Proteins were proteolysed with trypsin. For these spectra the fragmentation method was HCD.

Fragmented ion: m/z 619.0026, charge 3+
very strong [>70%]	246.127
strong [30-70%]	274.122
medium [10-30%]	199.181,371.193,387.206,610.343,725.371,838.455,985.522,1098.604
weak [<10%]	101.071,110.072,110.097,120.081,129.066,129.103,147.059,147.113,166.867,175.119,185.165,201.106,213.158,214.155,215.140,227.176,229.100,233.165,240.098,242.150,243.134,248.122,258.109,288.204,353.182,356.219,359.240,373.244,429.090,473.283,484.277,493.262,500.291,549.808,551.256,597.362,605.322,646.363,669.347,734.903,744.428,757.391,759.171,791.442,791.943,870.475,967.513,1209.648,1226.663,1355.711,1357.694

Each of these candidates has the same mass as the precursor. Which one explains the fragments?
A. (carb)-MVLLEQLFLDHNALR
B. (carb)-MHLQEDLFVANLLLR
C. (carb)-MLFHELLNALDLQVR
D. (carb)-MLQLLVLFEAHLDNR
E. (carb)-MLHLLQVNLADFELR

Best fit: A
Number of matched b and y ions: 20 for A, 2 for B, 1 for C, 2 for D and 2 for E.

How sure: 0.99
Peak annotations:
ion	m/z
y1	175.119
y2	288.204
y3	359.240
y4	473.283
y5	610.343
y6	725.371
y7	838.455
y8	985.522
y8²⁺	493.262
y9	1098.604
y9²⁺	549.808
y10	1226.663
y11	1355.711
y12²⁺	734.903
y13²⁺	791.442
b2	274.122
b3	387.206
b4	500.291
b6	757.391
b7	870.475
y8-H2O	967.513
y10-NH3	1209.648
y10-NH3²⁺	605.322
y11-H2O²⁺	669.347
a1	147.059
a2	246.127
int(VL-CO)	185.165
int(LL-CO)	199.181
int(VL)	213.158
int(QL-CO)	214.155
int(LE-CO)	215.140
int(LL)	227.176
int(EQ-H2O)	240.098
int(QL)	242.150
int(LE)	243.134
int(EQ)	258.109
int(LEQ-H2O)	353.182
int(LLE)	356.219
int(LEQ)	371.193
int(LLEQ)	484.277
imm. Q	101.071
imm. H	110.072
imm. F	120.081
y13²⁺ 13C	791.943